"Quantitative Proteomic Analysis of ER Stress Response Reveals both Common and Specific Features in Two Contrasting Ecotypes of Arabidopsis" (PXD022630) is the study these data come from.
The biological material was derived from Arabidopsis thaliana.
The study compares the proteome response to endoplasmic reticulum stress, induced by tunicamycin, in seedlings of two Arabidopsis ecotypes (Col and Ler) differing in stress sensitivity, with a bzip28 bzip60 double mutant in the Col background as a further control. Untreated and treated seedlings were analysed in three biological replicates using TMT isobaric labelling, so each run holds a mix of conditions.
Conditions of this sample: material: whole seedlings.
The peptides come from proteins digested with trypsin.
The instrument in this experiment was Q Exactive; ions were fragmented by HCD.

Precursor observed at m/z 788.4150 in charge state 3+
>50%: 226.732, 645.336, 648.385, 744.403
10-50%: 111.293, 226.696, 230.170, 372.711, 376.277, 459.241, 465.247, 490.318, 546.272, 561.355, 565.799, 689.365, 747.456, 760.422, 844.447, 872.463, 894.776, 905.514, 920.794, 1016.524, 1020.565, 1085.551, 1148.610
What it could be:
  [+229.1629]-NDSVVQGSSLQNGTVSANK[+229.1629] (high, 90%)
Modified residues: a TMT 6/10/11-plex tag on the N-terminus and a TMT 6/10/11-plex tag on K19
Matched intensity: 61%
Neutral mass: 2362.223 Da
Order not fixed by the main ion series: N1-D2, G7-S8, S9-N12, G13-T14
Matched peaks: 230.170: cleaved tag; 376.277: y(1); 459.241: b(2); 490.318: y(2); 546.272: b(3); 561.355: y(3); 565.799: y(9)-NH3²⁺; 645.336: b(4); 648.385: y(4); 744.403: b(5); 747.456: y(5); 872.463: b(6); 905.514: y(7); 1016.524: b(8); 1085.551: b(9)-H2O